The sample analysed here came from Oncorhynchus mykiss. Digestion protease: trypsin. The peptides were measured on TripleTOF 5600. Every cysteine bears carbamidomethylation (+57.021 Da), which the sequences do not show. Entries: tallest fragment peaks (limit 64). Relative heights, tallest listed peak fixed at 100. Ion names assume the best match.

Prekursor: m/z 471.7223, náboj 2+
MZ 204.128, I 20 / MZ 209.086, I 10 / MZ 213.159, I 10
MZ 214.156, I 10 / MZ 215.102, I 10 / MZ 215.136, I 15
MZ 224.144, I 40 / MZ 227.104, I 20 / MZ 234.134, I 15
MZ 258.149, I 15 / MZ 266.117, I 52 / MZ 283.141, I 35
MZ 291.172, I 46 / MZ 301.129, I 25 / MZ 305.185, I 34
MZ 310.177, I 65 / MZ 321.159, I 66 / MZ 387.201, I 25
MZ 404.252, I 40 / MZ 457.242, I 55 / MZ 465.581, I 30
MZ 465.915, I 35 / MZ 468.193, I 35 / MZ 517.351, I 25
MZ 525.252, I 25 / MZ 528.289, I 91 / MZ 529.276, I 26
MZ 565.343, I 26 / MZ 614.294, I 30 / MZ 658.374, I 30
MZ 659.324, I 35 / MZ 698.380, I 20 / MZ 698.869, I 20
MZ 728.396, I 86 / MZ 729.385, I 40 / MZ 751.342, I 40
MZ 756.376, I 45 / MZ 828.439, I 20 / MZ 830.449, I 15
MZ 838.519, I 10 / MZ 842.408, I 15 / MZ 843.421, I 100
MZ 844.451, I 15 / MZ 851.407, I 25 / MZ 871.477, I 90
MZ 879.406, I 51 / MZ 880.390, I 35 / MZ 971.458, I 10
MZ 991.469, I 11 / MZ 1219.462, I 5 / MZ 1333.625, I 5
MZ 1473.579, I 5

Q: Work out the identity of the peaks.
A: 266.117 b_3-H2O, 310.177 y_2, 457.242 y_3, 468.193 b_5-H2O, 659.324 y_5, 756.376 y_6

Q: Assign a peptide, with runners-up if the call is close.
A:
1) EGPMAFYK | 99%

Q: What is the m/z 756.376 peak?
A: That peak, m/z 756.376, is y_6: the last 6 residues (PMAFYK), charge 1+.